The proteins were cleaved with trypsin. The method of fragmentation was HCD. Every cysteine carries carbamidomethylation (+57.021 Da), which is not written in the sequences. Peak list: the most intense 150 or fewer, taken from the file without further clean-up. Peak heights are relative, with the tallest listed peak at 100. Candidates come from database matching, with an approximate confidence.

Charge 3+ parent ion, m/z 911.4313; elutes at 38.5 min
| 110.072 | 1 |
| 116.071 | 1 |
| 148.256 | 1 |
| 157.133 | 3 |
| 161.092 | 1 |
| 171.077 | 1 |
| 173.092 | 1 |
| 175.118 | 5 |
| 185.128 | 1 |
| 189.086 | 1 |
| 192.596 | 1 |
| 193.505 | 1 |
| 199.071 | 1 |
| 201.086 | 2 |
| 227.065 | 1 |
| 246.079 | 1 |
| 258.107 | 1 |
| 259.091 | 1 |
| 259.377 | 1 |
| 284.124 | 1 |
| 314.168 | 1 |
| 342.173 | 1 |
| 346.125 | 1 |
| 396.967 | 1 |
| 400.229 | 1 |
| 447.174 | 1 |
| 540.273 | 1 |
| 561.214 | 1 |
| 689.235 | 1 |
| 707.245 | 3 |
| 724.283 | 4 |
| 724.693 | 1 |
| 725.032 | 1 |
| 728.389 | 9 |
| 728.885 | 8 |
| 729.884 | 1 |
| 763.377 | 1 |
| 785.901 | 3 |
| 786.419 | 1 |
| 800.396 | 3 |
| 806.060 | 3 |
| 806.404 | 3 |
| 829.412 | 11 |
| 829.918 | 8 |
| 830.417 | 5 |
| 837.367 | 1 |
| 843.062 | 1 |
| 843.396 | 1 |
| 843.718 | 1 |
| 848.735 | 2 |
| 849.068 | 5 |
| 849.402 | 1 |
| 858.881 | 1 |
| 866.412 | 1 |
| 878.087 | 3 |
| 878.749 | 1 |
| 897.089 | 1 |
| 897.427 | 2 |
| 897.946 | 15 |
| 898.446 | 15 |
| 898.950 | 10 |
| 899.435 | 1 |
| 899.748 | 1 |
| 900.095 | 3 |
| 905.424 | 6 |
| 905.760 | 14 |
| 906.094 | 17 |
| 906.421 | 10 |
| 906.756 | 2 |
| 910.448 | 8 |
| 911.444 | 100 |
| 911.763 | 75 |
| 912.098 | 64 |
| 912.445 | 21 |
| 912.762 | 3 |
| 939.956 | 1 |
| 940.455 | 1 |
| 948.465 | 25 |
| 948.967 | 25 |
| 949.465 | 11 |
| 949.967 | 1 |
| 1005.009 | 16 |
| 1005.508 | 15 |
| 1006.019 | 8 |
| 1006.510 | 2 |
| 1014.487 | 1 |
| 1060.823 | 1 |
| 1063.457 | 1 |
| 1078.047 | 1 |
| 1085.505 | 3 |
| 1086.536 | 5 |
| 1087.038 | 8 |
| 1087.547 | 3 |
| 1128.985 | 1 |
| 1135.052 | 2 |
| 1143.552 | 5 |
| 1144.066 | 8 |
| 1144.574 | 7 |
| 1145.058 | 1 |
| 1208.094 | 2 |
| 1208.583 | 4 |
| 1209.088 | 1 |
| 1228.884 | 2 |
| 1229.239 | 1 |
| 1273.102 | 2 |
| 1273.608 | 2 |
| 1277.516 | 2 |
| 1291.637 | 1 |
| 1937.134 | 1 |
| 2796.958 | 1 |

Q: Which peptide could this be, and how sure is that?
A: TSEENYLTHSDTARIQQAFPMHR (0.99)

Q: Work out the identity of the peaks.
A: 110.072 [immonium H], 161.092 [a2], 171.077 [b2-18], 173.092 [int(TA)], 175.118 [y1], 189.086 [b2], 259.091 [int(EE)], 346.125 [int(SEE)], 447.174 [b4], 540.273 [y4], 561.214 [b5], 707.245 [b6-17], 724.283 [b6], 728.389 [y12^2], 728.885 [y12^2 iso1], 785.901 [y13^2], 829.412 [y14^2], 829.918 [y14^2 iso1], 830.417 [y14^2 iso2], 837.367 [b7], 848.735 [y21^3], 849.068 [y21^3 iso1], 849.402 [y21^3 iso2], 897.946 [y15^2], 898.446 [y15^2 iso1], 898.950 [y15^2 iso2], 905.424 [precursor-18^3], 905.760 [precursor-17^3], 906.094 [precursor-17^3 iso1], 906.421 [precursor-17^3 iso2], 906.756 [precursor-17^3 iso3], 939.956 [y16-17^2], 940.455 [y16-17^2 iso1], 948.465 [y16^2], 948.967 [y16^2 iso1], 949.465 [y16^2 iso2], 949.967 [y16^2 iso3], 1005.009 [y17^2], 1005.508 [y17^2 iso1], 1006.019 [y17^2 iso2], 1014.487 [y8], 1078.047 [y18-17^2], 1086.536 [y18^2], 1087.038 [y18^2 iso1], 1087.547 [y18^2 iso2], 1135.052 [y19-17^2], 1143.552 [y19^2], 1208.094 [y20^2], 1277.516 [b11]